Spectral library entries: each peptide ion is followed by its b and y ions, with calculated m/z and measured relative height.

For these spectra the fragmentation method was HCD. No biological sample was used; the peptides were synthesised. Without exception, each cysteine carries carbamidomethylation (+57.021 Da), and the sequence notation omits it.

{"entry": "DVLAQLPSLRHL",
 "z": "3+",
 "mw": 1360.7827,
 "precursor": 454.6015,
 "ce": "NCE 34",
 "mz_values": [132.102,215.103,269.161,313.193,328.187,361.719,399.224,418.261,425.262,482.290,517.809,538.346,574.351,625.378,722.431,835.515,963.573,1034.611],
 "intensity_values": [0.02,0.22,0.04,0.34,0.04,0.18,0.02,0.05,0.03,0.01,0.05,0.02,0.02,0.08,1.00,0.16,0.03,0.01],
 "ann": ["y1","b2","y2","y5++","b3","y6++","b4","y7++","y3","y8++","y9++","y4","y10++","y5","y6","y7","y8","y9"]}

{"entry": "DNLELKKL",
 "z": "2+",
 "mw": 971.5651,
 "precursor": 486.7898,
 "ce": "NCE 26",
 "mz_values": [132.102,230.077,260.197,315.713,343.161,372.255,388.292,421.243,429.276,472.204,501.376,585.288,630.419,713.383,743.503,841.478],
 "intensity_values": [0.25,1.00,0.40,0.02,0.21,0.15,0.15,0.07,0.47,0.21,0.29,0.12,0.72,0.06,0.48,0.16],
 "ann": ["y1","b2","y2","y5++","b3","y6++","y3","b7++","y7++","b4","y4","b5","y5","b6","y6","b7"]}

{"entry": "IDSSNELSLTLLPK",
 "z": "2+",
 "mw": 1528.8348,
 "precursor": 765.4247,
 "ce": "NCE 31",
 "mz_values": [147.113,229.118,244.166,316.150,357.250,470.334,517.225,571.381,646.268,684.465,759.352,771.497,846.384,884.582,1013.624,1060.516,1127.667,1173.600,1214.699,1301.731,1416.758],
 "intensity_values": [0.10,0.41,1.00,0.11,0.24,0.09,0.03,0.19,0.13,0.15,0.03,0.56,0.02,0.48,0.20,0.01,0.16,0.01,0.10,0.16,0.12],
 "ann": ["y1","b2","y2","b3","y3","y4","b5","y5","b6","y6","b7","y7","b8","y8","y9","b10","y10","b11","y11","y12","y13"]}

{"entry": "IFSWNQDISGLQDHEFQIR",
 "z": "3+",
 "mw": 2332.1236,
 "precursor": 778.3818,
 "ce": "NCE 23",
 "mz_values": [175.119,261.160,348.192,534.271,563.330,621.815,648.314,665.331,721.873,779.386,843.416,900.437,959.442,993.477,1036.993,1110.527,1329.655],
 "intensity_values": [0.02,0.22,0.07,0.01,0.01,0.03,0.02,0.07,0.05,1.00,0.06,0.14,0.01,0.06,0.24,0.02,0.01],
 "ann": ["y1","b2","b3","b4","y4","y10++","b5","y11++","y12++","y13++","y14++","y15++","b16++","y16++","y17++","y18++","y11"]}

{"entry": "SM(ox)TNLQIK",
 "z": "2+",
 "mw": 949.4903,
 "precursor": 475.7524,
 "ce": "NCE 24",
 "mz_values": [147.113,235.075,260.197,336.122,388.255,432.236,450.165,501.340,563.249,615.382,691.308,716.430,804.392],
 "intensity_values": [0.18,0.40,0.12,0.05,0.07,0.10,0.03,0.08,0.04,0.18,0.03,1.00,0.03],
 "ann": ["y1","b2","y2","b3","y3","y7++","b4","y4","b5","y5","b6","y6","b7"]}

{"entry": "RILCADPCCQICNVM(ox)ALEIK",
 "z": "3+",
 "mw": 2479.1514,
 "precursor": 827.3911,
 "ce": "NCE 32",
 "mz_values": [147.113,260.197,270.192,365.189,383.277,389.239,413.716,493.731,502.324,543.307,547.273,573.361,573.746,614.344,637.776,720.396,729.371,819.464,826.424,876.401,880.889,933.507,933.914,969.433,986.455,989.925,1093.538,1146.485,1206.622,1274.544,1334.681,1387.628,1937.859],
 "intensity_values": [0.10,0.11,0.04,0.02,0.08,0.10,0.05,0.04,0.07,0.07,0.04,0.09,0.03,0.12,0.05,0.12,1.00,0.05,0.06,0.03,0.04,0.10,0.04,0.02,0.20,0.01,0.27,0.06,0.10,0.14,0.04,0.07,0.02],
 "ann": ["y1","y2","b2","b6++","b3","y3","b7++","b8++","y4","b4","y9++","y5","b9++","b5","b10++","y6","b6","y7","b7","y14++","b14++","y8","y15++","y16++","b8","b16++","y9","b9","y10","b10","y11","b11","y16"]}

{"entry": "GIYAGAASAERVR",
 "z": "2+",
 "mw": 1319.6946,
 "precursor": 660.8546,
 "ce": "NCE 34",
 "mz_values": [171.113,175.119,274.187,334.176,359.204,394.722,405.213,430.288,458.752,462.235,494.270,533.272,559.331,575.802,630.368,632.344,717.400,788.437,859.474,916.496,987.533,1047.522,1146.590,1150.596],
 "intensity_values": [0.25,0.81,0.14,0.62,0.04,0.10,0.10,0.19,0.22,0.06,0.36,0.04,0.04,1.00,0.09,0.10,0.22,0.18,0.14,0.52,0.32,0.16,0.11,0.11],
 "ann": ["b2","y1","y2","b3","y6++","y7++","b4","y3","y9++","b5","y10++","b6","y4","y11++","y5","y12++","y6","y7","y8","y9","y10","b11","b12","y11"]}

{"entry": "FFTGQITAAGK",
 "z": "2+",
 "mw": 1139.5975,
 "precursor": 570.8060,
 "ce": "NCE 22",
 "mz_values": [147.113,204.134,275.171,295.144,346.208,396.192,423.738,447.256,453.213,497.272,560.340,581.272,688.399,694.356,745.420,846.468,937.478,993.536],
 "intensity_values": [0.02,0.08,0.05,0.61,0.05,0.15,0.12,0.11,0.01,0.11,0.13,0.04,0.06,0.03,0.29,1.00,0.02,0.05],
 "ann": ["y1","y2","y3","b2","y4","b3","y9++","y5","b4","y10++","y6","b5","y7","b6","y8","y9","b9","y10"]}

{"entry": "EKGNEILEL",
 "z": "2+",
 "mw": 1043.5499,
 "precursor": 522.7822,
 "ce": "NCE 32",
 "mz_values": [132.102,258.145,261.145,279.630,336.172,374.229,429.209,558.252,671.336,784.420,913.463],
 "intensity_values": [1.00,0.08,0.21,0.05,0.05,0.08,0.08,0.49,0.72,0.49,0.26],
 "ann": ["y1","b2","y2","b5++","b6++","y3","b4","b5","b6","b7","b8"]}

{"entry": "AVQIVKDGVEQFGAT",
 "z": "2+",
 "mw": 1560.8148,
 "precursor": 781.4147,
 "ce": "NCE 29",
 "mz_values": [120.066,171.113,191.103,248.124,299.171,395.193,412.255,511.324,520.293,523.251,584.322,639.419,652.294,657.856,686.367,754.446,811.467,910.536,1039.578,1051.505,1150.574,1167.637,1263.658,1314.705,1371.727],
 "intensity_values": [0.11,0.30,0.12,0.02,1.00,0.14,0.52,0.24,0.06,0.05,0.14,0.02,0.02,0.05,0.05,0.06,0.06,0.16,0.18,0.17,0.19,0.24,0.11,0.04,0.04],
 "ann": ["y1","b2","y2","y3","b3","y4","b4","b5","b10++","y5","b11++","b6","y6","b12++","b13++","b7","b8","b9","b10","y10","y11","b11","y12","b12","b13"]}

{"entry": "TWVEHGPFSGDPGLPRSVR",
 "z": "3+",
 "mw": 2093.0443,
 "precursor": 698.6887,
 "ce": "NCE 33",
 "mz_values": [175.119,288.134,387.203,441.269,516.245,527.294,653.304,692.870,721.381,789.910,854.432,881.532,903.966,1213.527],
 "intensity_values": [0.06,0.10,0.03,1.00,0.01,0.02,0.03,0.06,0.11,0.05,0.05,0.10,0.02,0.08],
 "ann": ["y1","b2","b3","y8++","b4","y10++","b5","y13++","y14++","y15++","y16++","y8","y17++","b11"]}

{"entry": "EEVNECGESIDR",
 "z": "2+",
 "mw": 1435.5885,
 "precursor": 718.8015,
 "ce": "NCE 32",
 "mz_values": [175.119,259.092,290.146,358.161,403.230,418.682,472.204,490.262,540.225,589.759,601.246,619.305,676.326,836.357,965.399,1079.442,1178.511],
 "intensity_values": [0.33,0.78,0.21,0.08,0.11,0.03,0.03,0.46,0.03,0.02,0.03,0.13,0.75,1.00,0.56,0.90,0.30],
 "ann": ["y1","b2","y2","b3","y3","y7++","b4","y4","y9++","y10++","b5","y5","y6","y7","y8","y9","y10"]}